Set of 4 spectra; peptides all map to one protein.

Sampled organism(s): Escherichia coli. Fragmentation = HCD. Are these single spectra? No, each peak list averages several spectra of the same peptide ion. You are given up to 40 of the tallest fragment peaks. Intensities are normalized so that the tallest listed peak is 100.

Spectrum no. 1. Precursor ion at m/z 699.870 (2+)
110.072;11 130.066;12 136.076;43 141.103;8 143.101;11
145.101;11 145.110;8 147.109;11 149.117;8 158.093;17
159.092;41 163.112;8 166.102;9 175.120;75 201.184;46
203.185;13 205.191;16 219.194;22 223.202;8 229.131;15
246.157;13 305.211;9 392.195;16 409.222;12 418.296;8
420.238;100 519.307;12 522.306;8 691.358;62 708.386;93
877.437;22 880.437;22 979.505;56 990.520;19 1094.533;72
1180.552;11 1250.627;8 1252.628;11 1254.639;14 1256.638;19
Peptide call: (itraq8)-DVGDWLYAR [99%]
Marked peaks: y1 = 175.120; y2 = 246.157; y3 = 409.222; y4 = 522.306; y5 = 708.386; y7 = 880.437; y8 = 979.505; b1 = 420.238; b2 = 519.307; b4 = 691.358; b5 = 877.437; b6 = 990.520; y1-NH3 = 158.093; y2-NH3 = 229.131; y3-NH3 = 392.195; imm. Y = 136.076; imm. W = 159.092; intact tag = 305.211

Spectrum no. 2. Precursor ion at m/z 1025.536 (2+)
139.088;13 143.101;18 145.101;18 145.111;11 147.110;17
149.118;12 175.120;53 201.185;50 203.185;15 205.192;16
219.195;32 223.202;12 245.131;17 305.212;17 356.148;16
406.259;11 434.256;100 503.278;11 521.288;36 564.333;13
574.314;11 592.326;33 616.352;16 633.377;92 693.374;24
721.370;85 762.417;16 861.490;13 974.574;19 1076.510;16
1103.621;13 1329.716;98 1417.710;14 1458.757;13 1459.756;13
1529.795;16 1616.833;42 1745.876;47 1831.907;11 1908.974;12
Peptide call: (itraq8)-ESAEPEELVEPFLTR [99%]
Marked peaks: y1 = 175.120; y5 = 633.377; y6 = 762.417; y7 = 861.490; y8 = 974.574; y9 = 1103.621; y11 = 1329.716; y12 = 1458.757; y13 = 1529.795; y14 = 1616.833; b1 = 434.256; b2 = 521.288; b3 = 592.326; b4 = 721.370; b7 = 1076.510; b10 = 1417.710; y5-NH3 = 616.352; b2-H2O = 503.278; b3-H2O = 574.314; a1 = 406.259; a3 = 564.333; a4 = 693.374; int(PF) = 245.131; int(EPE) = 356.148; intact tag = 305.212; y12 13C = 1459.756

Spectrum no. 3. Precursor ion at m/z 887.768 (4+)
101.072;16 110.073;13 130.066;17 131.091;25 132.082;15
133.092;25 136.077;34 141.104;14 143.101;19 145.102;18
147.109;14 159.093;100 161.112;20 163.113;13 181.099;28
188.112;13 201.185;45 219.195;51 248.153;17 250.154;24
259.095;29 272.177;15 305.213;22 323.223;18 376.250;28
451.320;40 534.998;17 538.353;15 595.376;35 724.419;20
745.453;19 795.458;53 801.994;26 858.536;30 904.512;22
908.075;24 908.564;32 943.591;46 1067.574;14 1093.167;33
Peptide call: (itraq8)-ALPDDK(itraq8)LQLIVAIADPTAWIAEGSK(itraq8) [99%]
Marked peaks: y1 = 451.320; y2 = 538.353; y3 = 595.376; y4 = 724.419; y5 = 795.458; b1 = 376.250; b8^2 = 745.453; b9^2 = 801.994; b10^2 = 858.536; b11^2 = 908.075; b12^2 = 943.591; b15^2 = 1093.167; imm. Q = 101.072; imm. W = 159.093; intact tag = 305.213; b11^2 13C = 908.564

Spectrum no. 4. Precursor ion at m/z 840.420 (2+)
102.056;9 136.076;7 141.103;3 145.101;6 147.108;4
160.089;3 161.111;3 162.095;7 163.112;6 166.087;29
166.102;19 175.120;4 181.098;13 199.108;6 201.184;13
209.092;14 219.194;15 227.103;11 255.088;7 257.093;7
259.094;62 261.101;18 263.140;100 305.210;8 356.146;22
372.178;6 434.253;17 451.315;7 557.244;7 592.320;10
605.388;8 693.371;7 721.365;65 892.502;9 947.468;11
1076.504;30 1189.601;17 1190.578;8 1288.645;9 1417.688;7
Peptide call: (itraq8)-ESAEPEELVEPF [99%]
Marked peaks: y1 = 166.087; y2 = 263.140; b1 = 434.253; b3 = 592.320; b4 = 721.365; b6 = 947.468; b7 = 1076.504; b8 = 1189.601; b9 = 1288.645; b10 = 1417.688; a4 = 693.371; int(EP-CO) = 199.108; int(EP-H2O) = 209.092; int(EP) = 227.103; int(EE) = 259.094; int(EPE) = 356.146; int(EEL) = 372.178; imm. E = 102.056; intact tag = 305.210

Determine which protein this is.
Exoribonuclease 2 (rnb, P30850).

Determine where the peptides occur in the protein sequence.
ESAEPEELVEPF (71-82), ESAEPEELVEPFLTR (71-85), ALPDDKLQLIVAIADPTAWIAEGSK (216-240), DVGDWLYAR (544-552).

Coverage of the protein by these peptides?
Sequence coverage is 8% (49 of 644 residues).